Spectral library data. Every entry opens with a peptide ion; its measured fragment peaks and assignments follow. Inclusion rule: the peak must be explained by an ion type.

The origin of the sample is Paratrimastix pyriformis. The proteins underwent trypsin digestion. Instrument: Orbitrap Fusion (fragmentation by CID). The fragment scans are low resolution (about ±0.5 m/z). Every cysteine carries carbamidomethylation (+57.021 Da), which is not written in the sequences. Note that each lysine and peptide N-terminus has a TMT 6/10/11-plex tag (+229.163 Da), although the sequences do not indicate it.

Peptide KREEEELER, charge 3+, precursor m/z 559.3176
175.16	0.104 [y1]
372.36	0.057 [b2++]
417.29	0.134 [y3]
420.68	0.081 [b6+++]
501.30	0.181 [b4++]
545.38	0.119 [y8++]
553.55	0.617 [precursor-H2O+++]
565.74	0.076 [b5++]
630.49	0.325 [b6++]
675.29	0.047 [y5]
687.17	0.112 [b7++]
751.52	1.000 [b8++]
Estimated confidence: near certain, 99%